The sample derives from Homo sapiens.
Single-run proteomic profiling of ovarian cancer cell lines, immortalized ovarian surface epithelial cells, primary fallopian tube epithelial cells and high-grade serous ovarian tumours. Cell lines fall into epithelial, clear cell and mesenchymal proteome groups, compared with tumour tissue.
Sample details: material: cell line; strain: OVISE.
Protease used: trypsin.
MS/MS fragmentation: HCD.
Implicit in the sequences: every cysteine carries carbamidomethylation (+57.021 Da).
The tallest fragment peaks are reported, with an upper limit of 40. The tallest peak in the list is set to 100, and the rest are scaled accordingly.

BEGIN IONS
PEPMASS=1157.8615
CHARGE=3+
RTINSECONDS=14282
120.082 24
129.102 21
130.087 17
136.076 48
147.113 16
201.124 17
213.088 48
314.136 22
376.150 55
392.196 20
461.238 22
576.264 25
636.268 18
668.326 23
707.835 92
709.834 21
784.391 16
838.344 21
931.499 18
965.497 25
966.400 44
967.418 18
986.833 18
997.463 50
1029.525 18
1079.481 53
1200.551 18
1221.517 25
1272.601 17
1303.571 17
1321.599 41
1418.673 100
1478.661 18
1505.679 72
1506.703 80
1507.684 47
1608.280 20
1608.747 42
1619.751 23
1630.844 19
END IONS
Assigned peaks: [(129.102, "y1-H2O"), (130.087, "y1-NH3"), (136.076, "imm. Y"), (147.113, "y1"), (201.124, "int(TV)"), (213.088, "int(PD)"), (314.136, "int(TPD)"), (376.150, "int(PDY)"), (392.196, "y4"), (461.238, "int(YISP)"), (576.264, "int(PDYIS)"), (636.268, "y6"), (709.834, "y13²⁺"), (838.344, "y8"), (966.400, "y9"), (997.463, "y18²⁺"), (1079.481, "y10"), (1221.517, "b12"), (1321.599, "y12"), (1418.673, "y13"), (1478.661, "b15"), (1505.679, "y14")]
Match: M[Oxidation]NDDGTVQSSVAVGTPDYISPEILQAMEDGMGK [high]
Chemical formula: C144H231N37O56S3
Precursor error: +2.9 ppm
Share of listed intensity explained: 59%
Bond coverage: 11 of 32
Protein match: Serine/threonine-protein kinase MRCK beta (CDC42BPB, Q9Y5S2)
Location: 225-257
Species: Homo sapiens
Residues the ladder does not order: M1-A12, V13-T15, P16-I19, E22-I23, A26-M27, E28-D29, G30-G32